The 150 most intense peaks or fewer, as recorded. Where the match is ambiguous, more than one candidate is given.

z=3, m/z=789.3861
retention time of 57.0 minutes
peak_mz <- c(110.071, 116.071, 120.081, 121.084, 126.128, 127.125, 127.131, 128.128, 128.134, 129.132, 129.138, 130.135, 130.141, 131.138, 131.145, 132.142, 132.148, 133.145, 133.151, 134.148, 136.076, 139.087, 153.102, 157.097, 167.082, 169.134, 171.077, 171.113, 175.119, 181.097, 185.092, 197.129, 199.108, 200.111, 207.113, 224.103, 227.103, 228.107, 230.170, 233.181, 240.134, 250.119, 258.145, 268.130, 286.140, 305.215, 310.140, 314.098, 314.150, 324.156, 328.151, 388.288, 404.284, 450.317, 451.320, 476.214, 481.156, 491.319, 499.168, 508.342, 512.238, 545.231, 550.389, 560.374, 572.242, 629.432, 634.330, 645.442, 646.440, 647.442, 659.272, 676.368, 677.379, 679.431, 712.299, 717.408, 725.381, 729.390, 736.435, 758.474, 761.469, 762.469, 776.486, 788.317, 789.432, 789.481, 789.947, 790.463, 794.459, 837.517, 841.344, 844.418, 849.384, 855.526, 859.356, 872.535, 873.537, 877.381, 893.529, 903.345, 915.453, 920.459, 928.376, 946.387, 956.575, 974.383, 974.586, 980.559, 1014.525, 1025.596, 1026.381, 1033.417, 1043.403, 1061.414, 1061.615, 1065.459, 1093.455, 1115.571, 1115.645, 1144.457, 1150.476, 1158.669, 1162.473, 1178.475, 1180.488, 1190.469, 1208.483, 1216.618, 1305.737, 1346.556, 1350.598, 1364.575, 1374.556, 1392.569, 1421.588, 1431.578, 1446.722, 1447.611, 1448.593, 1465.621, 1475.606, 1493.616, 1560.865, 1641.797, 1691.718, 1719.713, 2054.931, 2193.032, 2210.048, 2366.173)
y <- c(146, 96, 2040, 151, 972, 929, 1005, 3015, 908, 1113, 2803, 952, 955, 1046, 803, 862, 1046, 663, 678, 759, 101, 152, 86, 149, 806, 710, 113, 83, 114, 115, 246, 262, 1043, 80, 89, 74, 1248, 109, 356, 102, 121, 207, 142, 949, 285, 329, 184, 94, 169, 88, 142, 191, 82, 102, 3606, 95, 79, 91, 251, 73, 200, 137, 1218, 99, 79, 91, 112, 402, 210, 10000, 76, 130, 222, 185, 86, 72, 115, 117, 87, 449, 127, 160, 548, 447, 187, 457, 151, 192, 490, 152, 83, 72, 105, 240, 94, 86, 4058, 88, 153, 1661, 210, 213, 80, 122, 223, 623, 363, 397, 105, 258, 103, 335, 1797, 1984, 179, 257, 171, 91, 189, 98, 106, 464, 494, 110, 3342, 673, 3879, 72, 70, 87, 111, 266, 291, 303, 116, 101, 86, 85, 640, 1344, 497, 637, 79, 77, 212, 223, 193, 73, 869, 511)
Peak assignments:
647.442,y3
873.537,y5
1208.483,b11
451.320,y1
1180.488,a11
128.128,reporter
129.138,reporter
120.081,F immonium
1061.414,b10
1043.403,b10-H2O
903.345,b8
1465.621,a14
227.103,internal PE
550.389,y2
129.132,reporter
131.138,reporter
132.148,reporter
199.108,internal TP
127.131,reporter
126.128,reporter
130.141,reporter
130.135,reporter
268.130,internal PST-H2O
127.125,reporter
128.134,reporter
132.142,reporter
167.082,internal PS-H2O
131.145,reporter
134.148,reporter
169.134,internal PV-CO
133.151,reporter
1190.469,b11-H2O
133.145,reporter
1493.616,b14
974.383,b9
776.486,y4
1475.606,b14-H2O
1158.669,y8
758.474,y4-H2O
974.586,y6
1033.417,a10
305.215,whole tag
1392.569,b13
1374.556,b13-H2O
286.140,internal PST
1364.575,a13
197.129,internal PV
185.092,internal PS
855.526,y5-H2O
956.575,y6-H2O
1719.713,b16
1691.718,a16
512.238,internal PSTPE
310.140,internal TPE-H2O
1061.615,y7
121.084,F immonium M+1
157.097,internal PS-CO
328.151,internal TPE
545.231,b5
946.387,a9
181.097,internal TP-H2O
228.107,internal PE M+1
314.098,b3-H2O
629.432,y3-H2O
324.156,internal PEP
171.113,internal TP-CO
200.111,internal TP M+1
659.272,b6
1305.737,y9
Proposed sequence: DSEGRNEDASFPSTPEPVK[+304.2071] (very high)
Chemical formula: C94[13C]7H157N25[15N]2O38 | Calculated mass: 2365.1358 Da | Share of listed intensity explained: 83% | Backbone bonds with an ion: 13 of 18 | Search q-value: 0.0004 | Organism: Rattus norvegicus | Stretches of unproven order: D1-R5, E7-D8

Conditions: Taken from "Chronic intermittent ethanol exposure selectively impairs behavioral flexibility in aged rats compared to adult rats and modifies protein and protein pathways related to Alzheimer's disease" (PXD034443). Species sampled: Rattus norvegicus. Sample details: material: hippocampus; time: young adult (8 weeks old at start); tmt mix: ethanol gavage and water gavage rats; fraction: 5. Proteins were proteolysed with trypsin. Instrument | Q Exactive HF.